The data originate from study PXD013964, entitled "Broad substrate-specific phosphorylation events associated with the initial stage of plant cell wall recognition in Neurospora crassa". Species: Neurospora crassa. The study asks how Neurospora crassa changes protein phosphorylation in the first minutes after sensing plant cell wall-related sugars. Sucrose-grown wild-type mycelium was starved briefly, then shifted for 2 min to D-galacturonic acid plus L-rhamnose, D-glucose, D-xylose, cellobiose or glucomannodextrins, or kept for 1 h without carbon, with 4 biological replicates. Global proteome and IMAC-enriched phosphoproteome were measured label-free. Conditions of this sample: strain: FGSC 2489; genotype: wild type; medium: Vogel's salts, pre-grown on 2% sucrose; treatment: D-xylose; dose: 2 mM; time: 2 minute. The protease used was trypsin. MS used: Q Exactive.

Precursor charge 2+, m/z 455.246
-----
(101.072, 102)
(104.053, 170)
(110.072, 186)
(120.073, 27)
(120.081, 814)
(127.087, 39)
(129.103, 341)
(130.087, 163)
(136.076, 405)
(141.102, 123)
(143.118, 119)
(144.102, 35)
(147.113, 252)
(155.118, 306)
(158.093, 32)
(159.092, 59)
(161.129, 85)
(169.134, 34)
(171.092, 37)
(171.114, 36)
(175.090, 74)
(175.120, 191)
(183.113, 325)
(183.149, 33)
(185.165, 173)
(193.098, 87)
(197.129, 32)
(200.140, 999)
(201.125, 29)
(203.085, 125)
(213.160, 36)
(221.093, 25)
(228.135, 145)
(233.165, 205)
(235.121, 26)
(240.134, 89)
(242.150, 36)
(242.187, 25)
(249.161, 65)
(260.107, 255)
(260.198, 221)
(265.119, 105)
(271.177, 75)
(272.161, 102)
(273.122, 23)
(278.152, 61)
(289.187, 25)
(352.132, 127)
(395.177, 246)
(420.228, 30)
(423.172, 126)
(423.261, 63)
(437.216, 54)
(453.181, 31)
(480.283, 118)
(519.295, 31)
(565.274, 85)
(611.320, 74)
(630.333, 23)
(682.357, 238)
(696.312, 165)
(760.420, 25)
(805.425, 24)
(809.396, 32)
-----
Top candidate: NIAMGYIK
P(correct): 99%
Chemical formula: C41H68N10O11S; Calculated monoisotopic mass: 908.4790 Da; Matched intensity: 45%; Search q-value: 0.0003; From protein: Aminomethyltransferase (NCU02727, Q7SGC2); Position in protein: 433-440; Neutral mass: 908.477 Da
Assigned peaks:
| m/z | ion |
|---|---|
| 200.140 | a2 |
| 136.076 | imm Y |
| 129.103 | y1-H2O |
| 260.107 | int(AMG) |
| 147.113 | y1 |
| 682.357 | y6 |
| 260.198 | y2 |
| 104.053 | imm M |
| 130.087 | y1-NH3 |
| 228.135 | b2 |
| 352.132 | int(MGY) |
| 423.172 | int(AMGY) |
| 480.283 | y4 |
| 271.177 | a3 |
| 611.320 | y5 |
| 423.261 | y3 |
| 242.187 | y2-H2O |